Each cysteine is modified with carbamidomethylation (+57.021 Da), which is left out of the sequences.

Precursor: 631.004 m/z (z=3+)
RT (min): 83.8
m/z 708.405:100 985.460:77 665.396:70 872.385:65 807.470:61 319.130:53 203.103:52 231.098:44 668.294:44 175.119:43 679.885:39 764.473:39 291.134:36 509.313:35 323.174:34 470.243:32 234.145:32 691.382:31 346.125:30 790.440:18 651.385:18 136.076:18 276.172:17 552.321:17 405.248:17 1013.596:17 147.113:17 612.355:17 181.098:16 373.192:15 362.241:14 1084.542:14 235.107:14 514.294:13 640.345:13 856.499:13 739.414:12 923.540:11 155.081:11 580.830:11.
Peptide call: TEDPGPAFGLVVGVFK(+43.01)SK
Confidence in the match: fairly high
Mods: carbamylation on K16; Molecular formula: C87H135N21O26; Explained intensity: 59%; Protein: Alpha-2-macroglobulin (DPMN_107739, A0A9D4K7I7); Precursor neutral mass: 1889.990 Da
Peak identities: y1 at 147.11 | internal PG at 155.08 | a2 at 203.10 | b2 at 231.10 | y2 at 234.15 | internal PGPA at 323.17 | b3 at 346.13 | y3 at 405.25 | internal PGPAF at 470.24 | y4 at 552.32 | y11(2+) at 612.36 | y5 at 651.39 | b7 at 668.29 | y6-17 at 691.38 | y6 at 708.41 | y7-17 at 790.44 | y7 at 807.47 | b9 at 872.39 | b10 at 985.46 | b11 at 1084.54

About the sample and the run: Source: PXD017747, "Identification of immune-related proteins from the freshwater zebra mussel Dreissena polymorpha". The biological source of the sample is Dreissena polymorpha. The digest was prepared with trypsin. MS used: Q Exactive HF.